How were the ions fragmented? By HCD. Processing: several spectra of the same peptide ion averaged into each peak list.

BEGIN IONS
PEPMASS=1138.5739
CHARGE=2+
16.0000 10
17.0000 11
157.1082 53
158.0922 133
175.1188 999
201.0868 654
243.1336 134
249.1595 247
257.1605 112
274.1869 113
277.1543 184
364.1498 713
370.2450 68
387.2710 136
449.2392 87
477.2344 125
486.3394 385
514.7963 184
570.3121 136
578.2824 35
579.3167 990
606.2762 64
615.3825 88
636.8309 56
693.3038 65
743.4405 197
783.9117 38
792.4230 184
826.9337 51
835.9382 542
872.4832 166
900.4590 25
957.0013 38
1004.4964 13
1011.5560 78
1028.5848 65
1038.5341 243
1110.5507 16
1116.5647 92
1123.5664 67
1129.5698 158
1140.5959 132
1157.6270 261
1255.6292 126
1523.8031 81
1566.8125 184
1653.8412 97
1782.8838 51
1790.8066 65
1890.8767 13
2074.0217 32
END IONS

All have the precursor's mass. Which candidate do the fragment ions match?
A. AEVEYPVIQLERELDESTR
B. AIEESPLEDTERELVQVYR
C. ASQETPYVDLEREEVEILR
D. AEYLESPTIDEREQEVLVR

Pick D, AEYLESPTIDEREQEVLVR. Ion types: b and y; matched: 3 for A, 1 for B, 1 for C and 23 for D.

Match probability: 99%
Ion assignments: 157.1082 y1-H2O, 158.0922 y1-NH3, 175.1188 y1, 201.0868 b2, 243.1336 internal LE, 249.1595 internal YL-CO, 257.1605 y2-NH3, 274.1869 y2, 277.1543 internal YL, 364.1498 b3, 370.2450 y3-NH3, 387.2710 y3, 449.2392 a4, 477.2344 b4, 486.3394 y4, 570.3121 y9-H2O^2, 578.2824 a5, 579.3167 y9^2, 606.2762 b5, 615.3825 y5, 636.8309 y10^2, 693.3038 b6, 743.4405 y6, 783.9117 y13-NH3^2, 792.4230 y13^2, 826.9337 y14-H2O^2, 835.9382 y14^2, 872.4832 y7, 900.4590 y15^2, 957.0013 y16^2, 1004.4964 b9, 1011.5560 y8-NH3, 1028.5848 y8, 1038.5341 y17^2, 1129.5698 prec-H2O^2, 1140.5959 y9-NH3, 1157.6270 y9, 1255.6292 y10-NH3, 1566.8125 y13-NH3, 1653.8412 y14-NH3, 1782.8838 y15-NH3, 1790.8066 b15